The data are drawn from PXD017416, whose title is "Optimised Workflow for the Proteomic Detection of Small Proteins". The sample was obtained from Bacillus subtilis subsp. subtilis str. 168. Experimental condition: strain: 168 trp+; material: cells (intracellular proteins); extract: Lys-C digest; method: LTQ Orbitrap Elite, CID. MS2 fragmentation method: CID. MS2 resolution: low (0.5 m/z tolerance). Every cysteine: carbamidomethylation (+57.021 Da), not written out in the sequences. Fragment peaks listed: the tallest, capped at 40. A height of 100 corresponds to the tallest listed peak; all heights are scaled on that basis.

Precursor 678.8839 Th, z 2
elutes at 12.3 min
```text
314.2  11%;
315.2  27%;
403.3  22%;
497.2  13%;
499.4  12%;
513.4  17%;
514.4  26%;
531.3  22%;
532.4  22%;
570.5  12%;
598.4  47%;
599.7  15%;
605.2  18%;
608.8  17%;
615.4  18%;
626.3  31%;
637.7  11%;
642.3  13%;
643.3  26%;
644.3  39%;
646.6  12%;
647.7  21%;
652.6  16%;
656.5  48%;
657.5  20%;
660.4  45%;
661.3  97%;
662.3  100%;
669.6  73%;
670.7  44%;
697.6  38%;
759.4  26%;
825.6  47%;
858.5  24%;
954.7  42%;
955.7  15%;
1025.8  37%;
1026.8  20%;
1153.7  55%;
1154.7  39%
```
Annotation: no assignments
Candidate sequences: unassigned
Neutral mass: 1355.753 Da